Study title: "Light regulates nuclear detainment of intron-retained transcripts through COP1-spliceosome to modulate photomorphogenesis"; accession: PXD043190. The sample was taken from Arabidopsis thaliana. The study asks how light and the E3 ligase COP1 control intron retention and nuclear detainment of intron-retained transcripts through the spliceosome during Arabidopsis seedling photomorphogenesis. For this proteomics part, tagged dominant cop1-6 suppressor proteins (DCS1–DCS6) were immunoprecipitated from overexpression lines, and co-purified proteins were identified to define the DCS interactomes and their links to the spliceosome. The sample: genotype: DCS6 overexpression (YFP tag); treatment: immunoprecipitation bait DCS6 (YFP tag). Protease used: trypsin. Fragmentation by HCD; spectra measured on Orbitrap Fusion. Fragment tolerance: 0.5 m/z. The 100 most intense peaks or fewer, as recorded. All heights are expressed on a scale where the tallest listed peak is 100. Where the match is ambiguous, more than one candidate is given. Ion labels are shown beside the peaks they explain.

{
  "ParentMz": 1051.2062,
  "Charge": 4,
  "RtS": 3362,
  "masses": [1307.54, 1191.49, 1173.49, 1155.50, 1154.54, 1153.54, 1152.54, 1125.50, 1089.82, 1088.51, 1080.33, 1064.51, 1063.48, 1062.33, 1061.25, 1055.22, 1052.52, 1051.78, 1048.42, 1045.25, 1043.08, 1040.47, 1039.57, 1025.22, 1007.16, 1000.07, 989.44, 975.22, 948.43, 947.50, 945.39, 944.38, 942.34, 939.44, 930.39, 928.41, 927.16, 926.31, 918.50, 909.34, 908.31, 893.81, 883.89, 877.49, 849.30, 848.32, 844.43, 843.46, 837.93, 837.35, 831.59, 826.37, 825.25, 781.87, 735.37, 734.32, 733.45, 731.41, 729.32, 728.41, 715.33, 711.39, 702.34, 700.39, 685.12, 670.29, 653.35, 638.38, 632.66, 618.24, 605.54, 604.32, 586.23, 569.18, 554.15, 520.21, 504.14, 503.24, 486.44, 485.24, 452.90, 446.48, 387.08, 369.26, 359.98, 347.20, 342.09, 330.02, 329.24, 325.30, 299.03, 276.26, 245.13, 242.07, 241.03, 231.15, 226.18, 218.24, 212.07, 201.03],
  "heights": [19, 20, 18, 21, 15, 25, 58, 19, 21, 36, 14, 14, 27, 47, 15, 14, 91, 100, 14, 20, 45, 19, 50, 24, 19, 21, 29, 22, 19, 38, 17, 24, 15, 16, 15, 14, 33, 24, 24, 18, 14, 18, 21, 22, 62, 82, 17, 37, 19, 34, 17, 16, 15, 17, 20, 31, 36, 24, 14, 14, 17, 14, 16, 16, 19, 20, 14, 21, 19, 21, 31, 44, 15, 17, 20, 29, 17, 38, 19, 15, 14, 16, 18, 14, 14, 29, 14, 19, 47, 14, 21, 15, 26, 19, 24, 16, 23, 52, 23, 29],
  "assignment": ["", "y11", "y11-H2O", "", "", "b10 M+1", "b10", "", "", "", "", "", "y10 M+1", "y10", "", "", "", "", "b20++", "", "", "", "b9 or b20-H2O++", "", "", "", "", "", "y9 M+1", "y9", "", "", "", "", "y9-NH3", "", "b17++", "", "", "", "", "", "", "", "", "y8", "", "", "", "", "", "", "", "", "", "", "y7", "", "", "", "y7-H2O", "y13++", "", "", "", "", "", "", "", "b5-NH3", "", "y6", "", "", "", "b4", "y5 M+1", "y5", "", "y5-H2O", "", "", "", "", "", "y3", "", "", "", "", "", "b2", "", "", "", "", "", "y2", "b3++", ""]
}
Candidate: FKM[Oxidation]PDVASM[Oxidation]IPNTDGSEAATVAQEEEDDEDVDETGVEAK
Probability correct: 99%
Precursor mass error: -1.0 ppm
Bond coverage: 16 of 38
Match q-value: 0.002
Order not shown by the fragments: F1-K2, D5-I10, P11-E17, A18-T20, V21-E26, G35-V36, A38-K39